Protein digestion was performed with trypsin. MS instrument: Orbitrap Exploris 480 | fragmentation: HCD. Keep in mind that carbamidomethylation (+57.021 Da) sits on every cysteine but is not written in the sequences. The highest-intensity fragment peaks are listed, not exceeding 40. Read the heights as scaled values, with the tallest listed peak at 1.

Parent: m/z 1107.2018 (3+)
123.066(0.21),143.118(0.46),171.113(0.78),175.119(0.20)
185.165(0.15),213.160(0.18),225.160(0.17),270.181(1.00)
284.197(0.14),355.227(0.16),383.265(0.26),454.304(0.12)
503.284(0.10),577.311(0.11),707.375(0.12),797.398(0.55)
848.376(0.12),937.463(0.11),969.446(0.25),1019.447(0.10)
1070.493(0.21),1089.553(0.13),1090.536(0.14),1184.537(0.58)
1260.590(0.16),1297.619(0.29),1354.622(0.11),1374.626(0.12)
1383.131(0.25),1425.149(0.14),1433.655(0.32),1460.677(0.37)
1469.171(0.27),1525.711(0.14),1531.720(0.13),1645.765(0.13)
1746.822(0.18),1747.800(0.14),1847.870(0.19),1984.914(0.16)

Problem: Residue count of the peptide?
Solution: It contains 32 residues.

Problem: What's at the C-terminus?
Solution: Arginine, i.e. R.

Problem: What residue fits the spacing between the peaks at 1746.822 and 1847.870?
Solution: Gap: 101.048 | Match: threonine (T) | Residue mass: 101.048

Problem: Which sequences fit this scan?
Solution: AVVLATGGMGMLYAHTTNAYINTGDGYSMALR
How sure: confident, 99%

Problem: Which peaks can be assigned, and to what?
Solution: 270.181 = b3, 171.113 = b2, 1184.537 = y11, 797.398 = y7, 143.118 = a2, 1460.677 = y13, 1433.655 = y27(2+), 1297.619 = y12, 1469.171 = y28(2+), 383.265 = b4, 1383.131 = y26(2+), 969.446 = y9, 1070.493 = y10, 175.119 = y1, 1847.870 = y17, 213.160 = int VL, 1746.822 = y16, 1984.914 = y18, 1260.590 = y23(2+), 185.165 = int VL-28, 1525.711 = y29(2+), 1425.149 = y27-17(2+), 284.197 = int VLA, 1531.720 = y14, 1645.765 = y15, 454.304 = b5, 1374.626 = y26-17(2+), 1354.622 = y25(2+), 577.311 = y5

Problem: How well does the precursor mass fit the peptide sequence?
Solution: The mass error is 0.0 ppm, as the calculated m/z is 1107.2018.

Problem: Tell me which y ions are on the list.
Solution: y1, y5, y7, y9, y10, y11, y12, y13, y14, y15, y16, y17, y18, y23, y25, y26, y27, y28 and y29.

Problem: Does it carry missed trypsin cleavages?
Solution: It has none.

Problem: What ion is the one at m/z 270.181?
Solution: m/z 270.181 corresponds to b3, i.e. the first 3 residues (AVV), charge 1+.